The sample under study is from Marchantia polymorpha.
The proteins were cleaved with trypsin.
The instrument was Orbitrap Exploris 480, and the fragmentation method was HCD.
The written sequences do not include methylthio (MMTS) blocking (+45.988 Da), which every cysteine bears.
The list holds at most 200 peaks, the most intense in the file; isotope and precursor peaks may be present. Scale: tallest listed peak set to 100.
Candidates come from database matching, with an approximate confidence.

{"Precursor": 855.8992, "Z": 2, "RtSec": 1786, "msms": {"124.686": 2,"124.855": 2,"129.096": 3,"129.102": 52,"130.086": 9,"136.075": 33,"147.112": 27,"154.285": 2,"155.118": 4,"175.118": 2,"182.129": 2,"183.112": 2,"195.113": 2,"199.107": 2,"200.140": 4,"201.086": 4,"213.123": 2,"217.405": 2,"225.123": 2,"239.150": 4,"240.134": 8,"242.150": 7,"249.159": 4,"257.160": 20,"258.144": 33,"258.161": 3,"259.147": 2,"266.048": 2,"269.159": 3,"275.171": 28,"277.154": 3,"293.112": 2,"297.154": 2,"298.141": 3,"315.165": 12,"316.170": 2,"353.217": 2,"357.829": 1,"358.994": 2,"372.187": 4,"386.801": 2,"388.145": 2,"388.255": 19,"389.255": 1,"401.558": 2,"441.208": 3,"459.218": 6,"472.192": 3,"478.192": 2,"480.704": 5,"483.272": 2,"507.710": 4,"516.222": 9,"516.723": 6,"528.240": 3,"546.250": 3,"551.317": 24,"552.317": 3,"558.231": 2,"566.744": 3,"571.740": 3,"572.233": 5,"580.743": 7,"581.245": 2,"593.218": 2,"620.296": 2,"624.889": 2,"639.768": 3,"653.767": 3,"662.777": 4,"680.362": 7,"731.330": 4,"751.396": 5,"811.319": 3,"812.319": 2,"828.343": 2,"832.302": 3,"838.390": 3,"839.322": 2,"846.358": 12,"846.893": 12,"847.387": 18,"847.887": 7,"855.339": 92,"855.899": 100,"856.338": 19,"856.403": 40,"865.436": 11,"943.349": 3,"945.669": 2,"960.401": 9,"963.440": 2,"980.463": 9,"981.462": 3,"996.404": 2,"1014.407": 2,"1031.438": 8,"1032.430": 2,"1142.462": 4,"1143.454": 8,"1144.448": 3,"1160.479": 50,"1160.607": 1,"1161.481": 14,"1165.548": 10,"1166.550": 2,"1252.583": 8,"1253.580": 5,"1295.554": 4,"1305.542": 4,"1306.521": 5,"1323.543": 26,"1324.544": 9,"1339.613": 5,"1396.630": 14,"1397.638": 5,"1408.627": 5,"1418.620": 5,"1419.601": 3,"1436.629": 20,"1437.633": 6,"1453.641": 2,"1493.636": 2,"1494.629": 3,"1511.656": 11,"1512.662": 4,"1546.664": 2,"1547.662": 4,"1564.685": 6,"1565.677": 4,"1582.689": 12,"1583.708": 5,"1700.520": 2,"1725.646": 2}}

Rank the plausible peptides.
KADGSSGQDNAEYLQK (99%)

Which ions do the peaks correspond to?
147.112 y1, 275.171 y2, 388.255 y3, 551.317 y4, 680.362 y5, 751.396 y6, 865.436 y7, 980.463 y8, 1165.548 y10, 1252.583 y11, 1339.613 y12, 1396.630 y13, 1511.656 y14, 1582.689 y15, 200.140 b2, 315.165 b3, 372.187 b4, 459.218 b5, 546.250 b6, 731.330 b8, 846.358 b9, 960.401 b10, 480.704 b10^2, 1031.438 b11, 516.222 b11^2, 1160.479 b12, 580.743 b12^2, 1323.543 b13, 1436.629 b14, 1564.685 b15, 129.102 y1-H2O, 130.086 y1-NH3, 257.160 y2-H2O, 258.144 y2-NH3, 963.440 y8-NH3, 1493.636 y14-H2O, 1494.629 y14-NH3, 182.129 b2-H2O, 183.112 b2-NH3, 297.154 b3-H2O, 298.141 b3-NH3, 441.208 b5-H2O, 528.240 b6-H2O, 828.343 b9-H2O, 472.192 b10-NH3^2, 1014.407 b11-NH3, 507.710 b11-NH3^2, 1142.462 b12-H2O, 1143.454 b12-NH3, 571.740 b12-H2O^2, 572.233 b12-NH3^2, 1305.542 b13-H2O, 1306.521 b13-NH3, 653.767 b13-NH3^2, 1418.620 b14-H2O, 1419.601 b14-NH3, 1546.664 b15-H2O, 1547.662 b15-NH3, 1295.554 a13, 1408.627 a14, 846.893 p-H2O^2, 847.387 p-NH3^2, 855.899 p^2, 201.086 AE internal, 242.150 LQ internal, 249.159 YL-CO internal, 277.154 YL internal, 293.112 EY internal, 388.145 SGQD internal, 478.192 NAEY internal, 136.075 imm. Y, 258.161 y2-H2O 13C, 259.147 y2-NH3 13C, 316.170 b3 13C, 389.255 y3 13C, 516.723 b11^2 13C, 552.317 y4 13C, 581.245 b12^2 13C, 847.887 p-NH3^2 13C, 856.403 p^2 13C, 981.462 y8 13C, 1144.448 b12-NH3 13C, 1161.481 b12 13C, 1166.550 y10 13C, 1253.580 y11 13C, 1324.544 b13 13C, 1397.638 y13 13C, 1437.633 b14 13C, 1512.662 y14 13C, 1565.677 b15 13C

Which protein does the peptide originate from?
Uncharacterized protein (Mp_1g20920, A0AAF6ASG5), residues 528 to 543 (other genes whose proteins hold it: 1).

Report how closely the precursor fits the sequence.
Since the calculated m/z is 855.9001, the error works out to -1.1 ppm.

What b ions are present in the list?
b2, b3, b4, b5, b6, b8, b9, b10, b11, b12, b13, b14 and b15.